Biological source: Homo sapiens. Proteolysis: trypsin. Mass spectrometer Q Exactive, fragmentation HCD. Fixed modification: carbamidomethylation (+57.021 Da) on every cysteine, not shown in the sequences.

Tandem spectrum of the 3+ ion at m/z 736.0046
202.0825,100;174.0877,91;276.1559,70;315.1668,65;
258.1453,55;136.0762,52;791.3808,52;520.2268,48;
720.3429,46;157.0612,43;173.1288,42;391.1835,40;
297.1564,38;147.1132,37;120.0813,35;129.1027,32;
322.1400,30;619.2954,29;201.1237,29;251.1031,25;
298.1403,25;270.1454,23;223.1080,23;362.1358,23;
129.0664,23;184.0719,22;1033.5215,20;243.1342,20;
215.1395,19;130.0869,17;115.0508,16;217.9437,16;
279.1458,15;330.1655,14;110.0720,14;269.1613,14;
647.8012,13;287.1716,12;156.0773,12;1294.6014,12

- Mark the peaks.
  m/z 202.0825: b2
m/z 174.0877: a2
m/z 276.1559: y2
m/z 315.1668: b3
m/z 258.1453: y2-H2O
m/z 136.0762: imm(Y)
m/z 791.3808: y7
m/z 520.2268: y4
m/z 720.3429: y6
m/z 173.1288: int(SL-CO)
m/z 391.1835: y3
m/z 297.1564: b3-H2O
m/z 147.1132: y1
m/z 120.0813: imm(F)
m/z 129.1027: y1-H2O
m/z 322.1400: int(SYA)
m/z 619.2954: y5
m/z 201.1237: int(SL)
m/z 251.1031: int(SY)
m/z 298.1403: b3-NH3
m/z 223.1080: int(SY-CO)
m/z 184.0719: b2-H2O
m/z 1033.5215: y8
m/z 243.1342: int(LE)
m/z 215.1395: int(LE-CO)
m/z 130.0869: y1-NH3
m/z 330.1655: int(SLE)
m/z 647.8012: y10++
m/z 287.1716: a3
m/z 1294.6014: y10

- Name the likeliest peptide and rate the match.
  #1 NSLESYAFNM(ox)K(gg)ATVEDEK (prob. 0.99)

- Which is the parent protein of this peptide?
  Heat shock cognate 71 kDa protein (HSPA8, P11142), residues 540 to 557.

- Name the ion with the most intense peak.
  At m/z 202.0825: b2, corresponding to the first 2 residues (NS), charge 1+.